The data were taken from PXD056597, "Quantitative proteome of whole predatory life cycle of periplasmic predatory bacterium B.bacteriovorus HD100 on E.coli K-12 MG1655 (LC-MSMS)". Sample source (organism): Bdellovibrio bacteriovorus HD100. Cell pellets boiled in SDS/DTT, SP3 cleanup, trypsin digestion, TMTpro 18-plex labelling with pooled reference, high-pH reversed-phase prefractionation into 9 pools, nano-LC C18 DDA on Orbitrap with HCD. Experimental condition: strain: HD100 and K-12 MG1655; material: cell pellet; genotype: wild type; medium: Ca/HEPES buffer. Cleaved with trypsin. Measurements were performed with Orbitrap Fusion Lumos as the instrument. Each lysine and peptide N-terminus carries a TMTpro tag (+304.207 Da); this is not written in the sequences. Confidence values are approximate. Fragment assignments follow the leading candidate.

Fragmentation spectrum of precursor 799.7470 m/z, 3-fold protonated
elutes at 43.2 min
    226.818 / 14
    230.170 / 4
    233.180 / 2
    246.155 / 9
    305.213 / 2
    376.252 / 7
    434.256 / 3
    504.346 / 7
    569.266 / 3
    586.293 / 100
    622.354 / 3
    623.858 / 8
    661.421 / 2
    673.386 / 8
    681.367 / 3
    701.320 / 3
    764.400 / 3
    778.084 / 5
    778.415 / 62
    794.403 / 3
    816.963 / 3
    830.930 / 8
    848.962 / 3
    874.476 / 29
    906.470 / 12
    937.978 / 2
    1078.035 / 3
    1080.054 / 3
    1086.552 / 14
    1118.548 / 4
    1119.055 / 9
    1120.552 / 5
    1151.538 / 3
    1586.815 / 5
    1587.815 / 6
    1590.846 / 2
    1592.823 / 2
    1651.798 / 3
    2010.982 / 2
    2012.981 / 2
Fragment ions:
y2 +AR	246.155
y5 +PNE	586.293
y6 +D	701.320
y8 2+ +KI	623.858
y9 2+ +D	681.367
y12 2+ +NQG	830.930
y14 2+ +VD	937.978
b1 +A	376.252
b3 +M(+15.99)V	622.354
b8	1151.538
b10 2+ +KI	848.962
b11 2+ +D	906.470
y5-NH3	569.266
b4-CH4SO	673.386
prec-CH4SO 3+	778.415
DKI internal	661.421
cleaved tag	305.213
ID: AM(+15.99)VDNQGDKIDPNEAR
Reliability: near certain
Modifications: oxidation on M2
Molecular formula: C87[13C]14H167N25[15N]4O35S
Matched intensity: 65%
Cleavages seen: 9 of 15
Protein: DNA topoisomerase 1 (topA, Q6MP96)
Residues: 594-609
Precursor neutral mass: 2396.219 Da
Order not shown by the fragments: N5-G7, K9-I10, P12-E14, A15-R16